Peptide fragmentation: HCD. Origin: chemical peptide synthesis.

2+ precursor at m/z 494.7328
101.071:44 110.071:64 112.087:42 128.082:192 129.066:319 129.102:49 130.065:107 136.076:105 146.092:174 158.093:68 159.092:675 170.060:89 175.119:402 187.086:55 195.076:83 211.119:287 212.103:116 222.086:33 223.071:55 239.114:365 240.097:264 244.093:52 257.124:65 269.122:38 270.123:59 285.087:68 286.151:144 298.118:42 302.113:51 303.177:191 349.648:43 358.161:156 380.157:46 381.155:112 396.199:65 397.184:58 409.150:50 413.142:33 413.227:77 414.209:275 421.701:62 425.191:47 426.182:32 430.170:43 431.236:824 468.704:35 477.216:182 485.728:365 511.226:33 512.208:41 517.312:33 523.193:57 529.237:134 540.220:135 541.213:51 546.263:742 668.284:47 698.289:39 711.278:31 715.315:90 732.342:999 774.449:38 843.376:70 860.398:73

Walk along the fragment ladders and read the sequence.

Precursor: m/z 494.7328; charge: 2+; neutral mass: 987.451 Da.

Reading the y ions from the C-terminus, with water plus a proton (19.018) as the start:
y1 175.119: +156.101 = R
y2 303.177: +128.058 = Q
y3 431.236: +128.059 = Q
y4 546.263: +115.027 = D
y5 732.342: +186.079 = W
y6 860.398: +128.056 = Q
MH+ exceeds the last y ion by 128.06, corresponding to Q

Peptide: QQWDQQR | calculated mass: 987.452 Da.

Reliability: 99%
Peak annotations: 101.071: a1, 112.087: R-NH3 immonium, 158.093: y1-NH3, 159.092: W immonium, 175.119: y1, 239.114: b2-H2O, 240.097: b2-NH3, 244.093: internal DQ, 257.124: b2, 286.151: y2-NH3, 302.113: internal WD, 303.177: y2, 358.161: y5-NH3^2, 413.227: y3-H2O, 414.209: y3-NH3, 421.701: y6-H2O^2, 425.191: b3-H2O, 426.182: b3-NH3, 430.170: internal QWD, 431.236: y3, 485.728: parent-H2O^2, 529.237: y4-NH3, 540.220: b4-H2O, 546.263: y4, 668.284: b5-H2O, 715.315: y5-NH3, 732.342: y5, 843.376: y6-NH3, 860.398: y6